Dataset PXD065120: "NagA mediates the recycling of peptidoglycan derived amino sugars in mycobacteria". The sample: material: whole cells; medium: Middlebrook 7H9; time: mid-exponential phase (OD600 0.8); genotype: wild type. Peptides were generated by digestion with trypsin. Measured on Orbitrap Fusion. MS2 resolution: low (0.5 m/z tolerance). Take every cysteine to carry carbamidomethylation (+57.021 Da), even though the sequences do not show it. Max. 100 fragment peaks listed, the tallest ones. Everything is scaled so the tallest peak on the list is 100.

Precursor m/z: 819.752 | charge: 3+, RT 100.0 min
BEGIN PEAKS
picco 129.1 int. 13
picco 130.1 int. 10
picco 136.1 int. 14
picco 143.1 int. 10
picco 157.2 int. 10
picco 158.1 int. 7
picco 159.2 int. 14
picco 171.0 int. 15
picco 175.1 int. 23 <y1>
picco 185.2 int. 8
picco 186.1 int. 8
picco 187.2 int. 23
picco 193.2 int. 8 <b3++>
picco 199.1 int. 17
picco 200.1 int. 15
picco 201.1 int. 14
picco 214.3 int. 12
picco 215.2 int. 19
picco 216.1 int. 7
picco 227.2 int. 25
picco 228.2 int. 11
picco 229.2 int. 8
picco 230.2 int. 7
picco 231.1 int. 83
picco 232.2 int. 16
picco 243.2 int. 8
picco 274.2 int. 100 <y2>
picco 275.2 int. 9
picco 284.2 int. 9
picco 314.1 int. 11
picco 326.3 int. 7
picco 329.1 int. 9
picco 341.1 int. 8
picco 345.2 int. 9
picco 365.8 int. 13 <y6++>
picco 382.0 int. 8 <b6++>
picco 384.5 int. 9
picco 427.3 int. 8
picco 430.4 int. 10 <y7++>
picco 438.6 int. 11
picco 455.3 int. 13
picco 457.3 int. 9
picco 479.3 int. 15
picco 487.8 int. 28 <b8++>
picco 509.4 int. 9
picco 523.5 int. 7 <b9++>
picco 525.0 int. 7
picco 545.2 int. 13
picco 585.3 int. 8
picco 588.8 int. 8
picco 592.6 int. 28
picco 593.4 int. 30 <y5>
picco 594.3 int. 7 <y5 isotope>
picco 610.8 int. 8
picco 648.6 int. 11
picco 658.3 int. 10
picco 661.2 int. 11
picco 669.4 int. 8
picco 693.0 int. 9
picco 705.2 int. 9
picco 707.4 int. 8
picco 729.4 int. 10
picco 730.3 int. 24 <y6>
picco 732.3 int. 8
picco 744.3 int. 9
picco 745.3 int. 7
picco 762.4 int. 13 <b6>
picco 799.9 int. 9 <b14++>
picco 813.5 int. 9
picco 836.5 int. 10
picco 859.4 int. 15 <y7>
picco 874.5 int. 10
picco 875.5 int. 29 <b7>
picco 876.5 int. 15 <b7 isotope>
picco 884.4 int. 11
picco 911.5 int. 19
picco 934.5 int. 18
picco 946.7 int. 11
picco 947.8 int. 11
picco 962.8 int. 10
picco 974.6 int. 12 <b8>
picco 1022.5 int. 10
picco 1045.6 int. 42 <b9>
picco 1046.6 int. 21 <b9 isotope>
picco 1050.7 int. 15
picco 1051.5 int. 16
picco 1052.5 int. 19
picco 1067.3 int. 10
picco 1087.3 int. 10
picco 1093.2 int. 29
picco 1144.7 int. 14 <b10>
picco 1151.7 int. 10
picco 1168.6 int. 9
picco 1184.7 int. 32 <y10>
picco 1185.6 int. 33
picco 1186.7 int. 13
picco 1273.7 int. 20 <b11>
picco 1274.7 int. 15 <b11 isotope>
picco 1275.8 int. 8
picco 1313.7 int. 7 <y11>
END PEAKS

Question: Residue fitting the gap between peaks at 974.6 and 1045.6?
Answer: Gap 71.0: alanine (A), residue mass 71.0.

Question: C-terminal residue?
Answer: Residue: arginine (R).

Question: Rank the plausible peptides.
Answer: DRLFETLVAVEPEVEHGFDVR, probability 99%